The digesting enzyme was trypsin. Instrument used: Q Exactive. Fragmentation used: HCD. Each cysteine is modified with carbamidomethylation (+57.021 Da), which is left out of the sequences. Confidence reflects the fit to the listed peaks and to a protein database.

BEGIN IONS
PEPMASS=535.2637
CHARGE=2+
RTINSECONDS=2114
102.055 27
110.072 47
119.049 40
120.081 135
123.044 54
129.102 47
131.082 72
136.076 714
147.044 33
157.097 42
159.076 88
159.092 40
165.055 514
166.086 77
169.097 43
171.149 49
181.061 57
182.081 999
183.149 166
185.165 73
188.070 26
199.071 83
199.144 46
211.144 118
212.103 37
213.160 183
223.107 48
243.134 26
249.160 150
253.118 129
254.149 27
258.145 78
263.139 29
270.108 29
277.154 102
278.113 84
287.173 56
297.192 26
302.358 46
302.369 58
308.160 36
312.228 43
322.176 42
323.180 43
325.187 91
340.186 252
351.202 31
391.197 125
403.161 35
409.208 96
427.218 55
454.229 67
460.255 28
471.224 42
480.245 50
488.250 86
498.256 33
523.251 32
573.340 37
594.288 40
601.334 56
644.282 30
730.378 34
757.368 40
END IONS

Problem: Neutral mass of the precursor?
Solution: (m/z − 1.00728) × 2 = 1068.513 Da.

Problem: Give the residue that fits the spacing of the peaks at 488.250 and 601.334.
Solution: The spacing comes out at 113.084. That corresponds to leucine or isoleucine (L/I), residue mass 113.084.

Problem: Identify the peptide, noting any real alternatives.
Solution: IYNPIESAY
Posterior probability: 99%

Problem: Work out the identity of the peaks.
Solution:
- 182.081: y1
- 253.118: y2
- 277.154: b2
- 391.197: b3
- 488.250: b4
- 601.334: b5
- 730.378: b6
- 471.224: b4-NH3
- 249.160: a2
- 460.255: a4
- 573.340: a5
- 322.176: internal-PIE-H2O
- 325.187: internal-NPI
- 340.186: internal-PIE
- 427.218: internal-PIES
- 454.229: internal-NPIE
- 498.256: internal-PIESA
- 102.055: imm(E)
- 136.076: imm(Y)

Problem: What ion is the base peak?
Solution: It is y1 at m/z 182.081: the last residue (Y), charge 1+.

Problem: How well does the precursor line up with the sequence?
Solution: Theoretical m/z = 535.2637, thus error = +0.1 ppm.

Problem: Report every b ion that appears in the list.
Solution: b2, b3, b4, b5 and b6.